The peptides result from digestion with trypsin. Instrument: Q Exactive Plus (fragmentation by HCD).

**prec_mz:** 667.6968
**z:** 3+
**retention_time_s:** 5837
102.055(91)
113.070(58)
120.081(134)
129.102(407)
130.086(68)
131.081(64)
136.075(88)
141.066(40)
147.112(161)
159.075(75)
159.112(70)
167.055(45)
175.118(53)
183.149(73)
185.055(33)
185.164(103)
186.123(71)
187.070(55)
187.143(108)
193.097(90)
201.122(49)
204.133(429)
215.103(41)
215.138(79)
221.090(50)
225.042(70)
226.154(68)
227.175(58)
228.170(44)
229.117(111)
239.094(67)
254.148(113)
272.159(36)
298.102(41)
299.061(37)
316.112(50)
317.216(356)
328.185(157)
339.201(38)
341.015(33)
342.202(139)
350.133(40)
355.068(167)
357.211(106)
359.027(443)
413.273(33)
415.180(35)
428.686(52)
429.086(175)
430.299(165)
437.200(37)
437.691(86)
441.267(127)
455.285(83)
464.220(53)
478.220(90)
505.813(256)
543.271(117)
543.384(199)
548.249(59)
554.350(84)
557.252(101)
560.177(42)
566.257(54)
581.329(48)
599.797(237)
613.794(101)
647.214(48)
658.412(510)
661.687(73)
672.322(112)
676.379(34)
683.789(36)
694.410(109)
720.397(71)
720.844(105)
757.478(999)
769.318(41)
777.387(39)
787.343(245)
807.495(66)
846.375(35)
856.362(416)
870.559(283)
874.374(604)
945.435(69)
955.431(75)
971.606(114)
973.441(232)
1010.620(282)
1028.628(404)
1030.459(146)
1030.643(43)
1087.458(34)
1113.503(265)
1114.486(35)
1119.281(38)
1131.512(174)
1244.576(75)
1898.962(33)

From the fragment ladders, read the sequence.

In neutral form, the 3+ precursor at m/z 667.6968 has a mass of 2000.069 Da.

Stepping through the y ions from the C-terminus, beginning from water plus a proton (19.018):
y1 147.112: +128.094 = K
y2 204.133: +57.021 = G
y3 317.216: +113.083 = L/I
y4 430.299: +113.083 = L/I
y5 543.384: +113.085 = L/I
y6 658.412: +115.028 = D
y7 757.478: +99.066 = V
y8 870.559: +113.081 = L/I
y9 971.606: +101.047 = T
y10 1028.628: +57.022 = G
From the last y ion up to MH+: 972.45 = an unresolved gap

b ladder, read from the N-terminal end, beginning with a proton (1.007):
b2 228.170: +227.163 = possibly K + V (order not shown)
b3 357.211: +129.041 = E
b? 543.271: +186.060 = possibly W, or A + D, or E + G (order not shown)
b? 672.322: +129.051 = E
b? 787.343: +115.021 = D
b? 874.374: +87.031 = S
b? 973.441: +99.067 = V
b? 1030.459: +57.018 = G
b? 1131.512: +101.053 = T

Putting the steps together: (227.163 Da)E(186.060 Da)EDSVGTLVDLLLGK. This is not a full sequence. Mass does not tell L from I, so L stands for either.

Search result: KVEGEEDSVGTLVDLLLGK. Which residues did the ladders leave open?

The gap of 227.163 is KV, calculated 227.163.
The gap of 186.060 is GE, calculated 186.064.
Calculated mass 2000.068 Da; observed 2000.069 Da.

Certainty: very strong, 99%
Annotation:
m/z 147.112: y1
m/z 204.133: y2
m/z 317.216: y3
m/z 159.112: y3^2
m/z 430.299: y4
m/z 543.384: y5
m/z 658.412: y6
m/z 757.478: y7
m/z 870.559: y8
m/z 971.606: y9
m/z 1028.628: y10
m/z 228.170: b2
m/z 357.211: b3
m/z 543.271: b5
m/z 672.322: b6
m/z 787.343: b7
m/z 874.374: b8
m/z 437.691: b8^2
m/z 973.441: b9
m/z 1030.459: b10
m/z 1131.512: b11
m/z 566.257: b11^2
m/z 129.102: y1-18
m/z 130.086: y1-17
m/z 186.123: y2-18
m/z 413.273: y4-17
m/z 1010.620: y10-18
m/z 505.813: y10-18^2
m/z 339.201: b3-18
m/z 856.362: b8-18
m/z 428.686: b8-18^2
m/z 955.431: b9-18
m/z 478.220: b9-18^2
m/z 1113.503: b11-18
m/z 1114.486: b11-17
m/z 557.252: b11-18^2
m/z 613.794: b12-18^2
m/z 720.844: b14-18^2
m/z 777.387: b15-18^2
m/z 846.375: a8
m/z 661.687: precursor-18^3
m/z 131.081: int. GT-28
m/z 141.066: int. GT-18
m/z 159.075: int. GT
m/z 187.070: int. EG
m/z 187.143: int. TL-28
m/z 201.122: int. VE-28
m/z 215.103: int. VD
m/z 215.138: int. TL
m/z 227.175: int. LL
m/z 229.117: int. VE
m/z 254.148: int. GTL-18
m/z 272.159: int. GTL
m/z 298.102: int. EGE-18
m/z 316.112: int. EGE
m/z 328.185: int. LVD
m/z 342.202: int. DLL
m/z 415.180: int. VEGE
m/z 441.267: int. LVDL
m/z 455.285: int. DLLL
m/z 102.055: Imm-E